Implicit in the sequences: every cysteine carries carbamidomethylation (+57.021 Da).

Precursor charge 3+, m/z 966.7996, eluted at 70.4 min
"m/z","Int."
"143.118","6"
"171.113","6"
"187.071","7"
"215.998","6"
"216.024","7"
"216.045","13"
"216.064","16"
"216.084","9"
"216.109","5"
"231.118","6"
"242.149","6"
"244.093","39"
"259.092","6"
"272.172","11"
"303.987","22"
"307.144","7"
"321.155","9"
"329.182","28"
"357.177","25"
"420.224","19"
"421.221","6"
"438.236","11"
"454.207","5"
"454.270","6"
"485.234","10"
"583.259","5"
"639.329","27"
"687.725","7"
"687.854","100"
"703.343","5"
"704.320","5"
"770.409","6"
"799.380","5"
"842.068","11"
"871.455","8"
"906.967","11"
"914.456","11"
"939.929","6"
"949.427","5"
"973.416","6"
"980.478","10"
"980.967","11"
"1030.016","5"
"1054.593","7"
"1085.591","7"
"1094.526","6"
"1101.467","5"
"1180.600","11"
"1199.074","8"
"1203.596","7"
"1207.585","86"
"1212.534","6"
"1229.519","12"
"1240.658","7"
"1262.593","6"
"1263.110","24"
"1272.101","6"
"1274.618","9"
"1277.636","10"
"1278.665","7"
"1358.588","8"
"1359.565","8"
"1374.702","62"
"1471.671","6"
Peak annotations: 231.118 [y_4^2+] | 704.320 [y_7 +GDA] | 914.456 [y_9 +PL] | 1203.596 [y_12 +TST] | 1274.618 [y_13 +A] | 980.478 [y_19^2+] | 1030.016 [y_20^2+ +V] | 1094.526 [y_21^2+ +E] | 1207.585 [y_23^2+ +PE] | 187.071 [b_2 +DA] | 244.093 [b_3 +G] | 357.177 [b_4 +I] | 485.234 [b_5 +Q] | 799.380 [y_8-H2O] | 1199.074 [y_23-NH3^2+] | 1262.593 [y_24-H2O^2+] | 1263.110 [y_24-NH3^2+] | 329.182 [a_4] | 242.149 [AGI internal]
Ranked matches: {"DAGIQPEEVSYINAHATSTPLGDAAENK": "90%"}
Mods: none
Elemental formula: C123H192N34O47
Calculated monoisotopic mass: 2897.3679 Da
Precursor mass error: +3.1 ppm
Share of listed intensity explained: 36%
Residues the ladder does not order: D1-A2, P6-E7, S10-H15, T17-T19, P20-L21, G22-A24, A25-K28

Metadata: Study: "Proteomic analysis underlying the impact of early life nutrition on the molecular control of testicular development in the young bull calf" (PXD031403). The specimen is from Bos taurus. Sample details: material: testes parenchyma. Proteolysis: trypsin. Instrument: Q Exactive; fragmentation: HCD.